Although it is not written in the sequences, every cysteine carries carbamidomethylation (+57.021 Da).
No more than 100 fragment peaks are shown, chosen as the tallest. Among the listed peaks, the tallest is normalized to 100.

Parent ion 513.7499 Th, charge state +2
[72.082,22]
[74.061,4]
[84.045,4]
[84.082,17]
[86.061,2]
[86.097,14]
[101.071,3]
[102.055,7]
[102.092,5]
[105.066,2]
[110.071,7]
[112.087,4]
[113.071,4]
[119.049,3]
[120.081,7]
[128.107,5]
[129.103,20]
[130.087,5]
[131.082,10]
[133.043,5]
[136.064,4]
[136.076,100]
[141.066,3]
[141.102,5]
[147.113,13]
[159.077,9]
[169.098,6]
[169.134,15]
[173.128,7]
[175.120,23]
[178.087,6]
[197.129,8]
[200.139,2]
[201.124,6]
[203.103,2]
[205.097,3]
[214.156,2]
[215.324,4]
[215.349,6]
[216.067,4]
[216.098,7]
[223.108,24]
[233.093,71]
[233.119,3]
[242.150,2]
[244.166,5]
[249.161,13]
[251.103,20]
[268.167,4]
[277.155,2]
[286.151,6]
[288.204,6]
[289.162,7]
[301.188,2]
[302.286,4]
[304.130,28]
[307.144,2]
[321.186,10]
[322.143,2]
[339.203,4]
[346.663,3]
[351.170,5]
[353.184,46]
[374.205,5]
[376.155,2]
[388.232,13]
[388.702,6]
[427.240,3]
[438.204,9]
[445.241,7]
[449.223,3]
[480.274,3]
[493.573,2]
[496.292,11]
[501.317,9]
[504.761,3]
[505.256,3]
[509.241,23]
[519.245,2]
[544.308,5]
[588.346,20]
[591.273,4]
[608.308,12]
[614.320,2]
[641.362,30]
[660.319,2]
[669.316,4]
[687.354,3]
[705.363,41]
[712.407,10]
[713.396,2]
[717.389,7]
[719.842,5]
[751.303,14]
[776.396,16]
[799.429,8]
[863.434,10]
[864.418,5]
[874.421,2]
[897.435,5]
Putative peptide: YSAPVASGM(+15.99)K - 0.99
Mass error: +0.1 ppm
Explained intensity: 65%
Bonds covered: 8 of 9
Organism: Ectocarpus siliculosus
Observed mass: 1025.485 Da
Ion assignments: imm. V 72.082, imm. K-NH3 84.082, y1-H2O 129.103, y1-NH3 130.087, int SA-CO 131.082, imm. Y 136.076, int SA-H2O 141.066, int AP-CO 141.102, y1 147.113, int SA 159.077, int AP 169.098, int PV-CO 169.134, int PV 197.129, int ASG 216.098, a2 223.108, b2-H2O 233.093, b2 251.103, int APV 268.167, b3-H2O 304.130, y7-CH4SO++ 321.186, b3 322.143, int APVA 339.203, y3 351.170, y7++ 353.184, y4-CH4SO 374.205, y8++ 388.702, y4 438.204, y5-CH4SO 445.241, y5 509.241, y6-CH4SO 544.308, y6 608.308, y7-CH4SO 641.362, y7-H2O 687.354, y7 705.363, y8 776.396, y9-CH4SO 799.429, y9 863.434

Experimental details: Taxon: Ectocarpus siliculosus. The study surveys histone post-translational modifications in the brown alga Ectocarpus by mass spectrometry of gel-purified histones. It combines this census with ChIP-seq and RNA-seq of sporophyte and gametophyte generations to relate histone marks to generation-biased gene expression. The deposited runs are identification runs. Sample conditions: strain: Ec32; material: histones from isolated nuclei; extract: acid-extracted histones, SDS-PAGE gel band, protease digest. Enzymatic digestion was performed using trypsin. How were the spectra acquired? On Q Exactive HF-X, using HCD.